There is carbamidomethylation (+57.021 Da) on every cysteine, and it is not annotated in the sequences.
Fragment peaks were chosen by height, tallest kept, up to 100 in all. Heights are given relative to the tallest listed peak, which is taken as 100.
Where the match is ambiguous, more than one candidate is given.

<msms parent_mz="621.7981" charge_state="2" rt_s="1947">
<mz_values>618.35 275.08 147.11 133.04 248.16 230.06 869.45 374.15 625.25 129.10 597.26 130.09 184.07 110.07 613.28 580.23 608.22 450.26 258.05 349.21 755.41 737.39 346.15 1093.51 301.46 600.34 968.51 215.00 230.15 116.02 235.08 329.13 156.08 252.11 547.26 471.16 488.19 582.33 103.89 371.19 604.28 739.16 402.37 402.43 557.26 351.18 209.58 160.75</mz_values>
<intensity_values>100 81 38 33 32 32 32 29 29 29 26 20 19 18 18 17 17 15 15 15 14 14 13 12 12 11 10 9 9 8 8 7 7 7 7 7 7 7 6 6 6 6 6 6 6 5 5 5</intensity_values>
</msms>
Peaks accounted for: 147.11: y1+ +K, 248.16: y2+ +T, 349.21: y3+ +T, 450.26: y4+ +T, 618.35: y6+ +PA, 755.41: y7+ +H, 869.45: y8+ +N, 968.51: y9+ +V, 275.08: b2+ +CN, 374.15: b3+ +V, 488.19: b4+ +N, 625.25: b5+ +H, 129.10: y1-H2O+, 130.09: y1-NH3+, 230.15: y2-H2O+, 600.34: y6-H2O+, 737.39: y7-H2O+, 258.05: b2-NH3+, 471.16: b4-NH3+, 608.22: b5-NH3+, 133.04: a1+, 346.15: a3+, 597.26: a5+, 613.28: parent-NH3++, 252.11: int. NH, 351.18: int. VNH, 371.19: int. PATT, 110.07: Imm-H
Proposed peptides:
* CNVNHPATTTK (confidence 99%)
Mods: only the fixed ones; Calculated mass: 1241.5823 Da; Cleavages seen: 8 of 10; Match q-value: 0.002; Measured neutral mass: 1241.582 Da; Termini: one end was not made by the enzyme; Order taken from the database: C1-N2, P6-A7

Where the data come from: The biological material was derived from Sus scrofa domesticus. The protease here was trypsin. MS/MS on Q Exactive HF, fragmentation by HCD.